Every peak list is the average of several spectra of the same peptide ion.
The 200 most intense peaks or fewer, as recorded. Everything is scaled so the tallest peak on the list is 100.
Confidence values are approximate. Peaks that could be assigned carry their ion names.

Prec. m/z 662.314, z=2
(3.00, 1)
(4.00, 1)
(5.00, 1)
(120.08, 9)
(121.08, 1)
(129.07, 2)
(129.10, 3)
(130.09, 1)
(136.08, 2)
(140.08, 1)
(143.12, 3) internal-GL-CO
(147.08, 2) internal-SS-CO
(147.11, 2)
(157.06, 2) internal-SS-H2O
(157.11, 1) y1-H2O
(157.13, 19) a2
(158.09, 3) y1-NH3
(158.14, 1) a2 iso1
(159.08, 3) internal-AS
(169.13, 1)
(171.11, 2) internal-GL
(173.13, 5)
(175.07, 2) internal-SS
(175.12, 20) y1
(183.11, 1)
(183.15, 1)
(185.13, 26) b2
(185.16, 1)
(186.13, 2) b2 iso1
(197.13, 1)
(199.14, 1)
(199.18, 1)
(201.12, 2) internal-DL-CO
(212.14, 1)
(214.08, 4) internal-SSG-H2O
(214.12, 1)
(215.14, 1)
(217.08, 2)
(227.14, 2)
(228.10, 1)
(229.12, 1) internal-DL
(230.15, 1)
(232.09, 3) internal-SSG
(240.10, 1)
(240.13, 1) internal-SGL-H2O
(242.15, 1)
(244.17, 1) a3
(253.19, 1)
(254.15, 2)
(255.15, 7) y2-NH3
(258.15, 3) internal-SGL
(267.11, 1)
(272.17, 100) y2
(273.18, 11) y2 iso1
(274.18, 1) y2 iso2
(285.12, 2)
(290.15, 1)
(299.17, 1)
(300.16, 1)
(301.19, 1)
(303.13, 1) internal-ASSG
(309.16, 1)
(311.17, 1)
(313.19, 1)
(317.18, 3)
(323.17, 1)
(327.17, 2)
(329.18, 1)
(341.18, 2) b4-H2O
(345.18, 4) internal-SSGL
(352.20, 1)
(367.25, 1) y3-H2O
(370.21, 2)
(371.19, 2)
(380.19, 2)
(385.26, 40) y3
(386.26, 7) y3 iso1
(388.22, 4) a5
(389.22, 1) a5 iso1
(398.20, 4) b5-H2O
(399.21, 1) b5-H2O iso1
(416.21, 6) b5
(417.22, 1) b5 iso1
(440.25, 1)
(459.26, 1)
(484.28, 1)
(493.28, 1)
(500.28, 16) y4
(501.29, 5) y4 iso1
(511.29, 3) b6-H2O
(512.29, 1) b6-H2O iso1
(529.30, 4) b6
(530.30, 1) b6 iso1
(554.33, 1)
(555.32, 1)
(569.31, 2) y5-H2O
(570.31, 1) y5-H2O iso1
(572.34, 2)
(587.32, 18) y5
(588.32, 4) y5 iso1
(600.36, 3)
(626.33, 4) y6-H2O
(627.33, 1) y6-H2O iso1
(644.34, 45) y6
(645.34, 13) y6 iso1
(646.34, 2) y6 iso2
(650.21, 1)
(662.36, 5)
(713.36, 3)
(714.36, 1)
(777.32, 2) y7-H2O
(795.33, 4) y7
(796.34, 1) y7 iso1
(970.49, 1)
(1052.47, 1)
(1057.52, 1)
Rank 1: IASSGLC(triox)GSDLPR
Posterior probability: 99%
Monoisotopic mass: 1322.6136 Da; Cleavages seen: 9 of 12; Taxon: Escherichia coli

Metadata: Species of origin: Escherichia coli. Frag. method: HCD.